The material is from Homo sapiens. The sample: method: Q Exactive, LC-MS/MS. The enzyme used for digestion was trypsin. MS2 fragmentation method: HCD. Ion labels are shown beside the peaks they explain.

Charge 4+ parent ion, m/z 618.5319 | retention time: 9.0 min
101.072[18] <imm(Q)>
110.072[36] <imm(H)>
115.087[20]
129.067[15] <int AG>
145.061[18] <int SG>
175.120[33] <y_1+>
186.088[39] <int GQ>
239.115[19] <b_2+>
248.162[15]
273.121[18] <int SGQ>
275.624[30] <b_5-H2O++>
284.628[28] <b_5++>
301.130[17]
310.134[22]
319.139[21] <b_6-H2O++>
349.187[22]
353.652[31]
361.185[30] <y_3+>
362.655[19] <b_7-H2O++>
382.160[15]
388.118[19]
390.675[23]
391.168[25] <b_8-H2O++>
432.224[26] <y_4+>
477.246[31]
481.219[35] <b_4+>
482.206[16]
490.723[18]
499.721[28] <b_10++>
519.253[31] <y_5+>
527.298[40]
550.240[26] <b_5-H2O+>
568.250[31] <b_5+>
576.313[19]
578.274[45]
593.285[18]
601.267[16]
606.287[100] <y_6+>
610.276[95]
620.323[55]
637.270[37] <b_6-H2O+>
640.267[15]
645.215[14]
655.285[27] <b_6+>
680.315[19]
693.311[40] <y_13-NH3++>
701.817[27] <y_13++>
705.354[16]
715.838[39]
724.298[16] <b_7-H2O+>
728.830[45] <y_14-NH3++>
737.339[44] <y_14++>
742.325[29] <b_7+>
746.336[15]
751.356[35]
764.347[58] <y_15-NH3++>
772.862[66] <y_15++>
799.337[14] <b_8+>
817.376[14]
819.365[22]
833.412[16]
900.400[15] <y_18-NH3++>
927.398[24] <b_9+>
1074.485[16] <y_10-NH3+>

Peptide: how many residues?
It has 24 residues.

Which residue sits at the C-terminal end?
Arginine, R.

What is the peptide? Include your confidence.
HTQNSSSGQAASSHEQ[Deamidated]ARSSAGER
P(correct): 0.95

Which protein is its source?
Filaggrin (FLG, P20930), residues 684 to 707.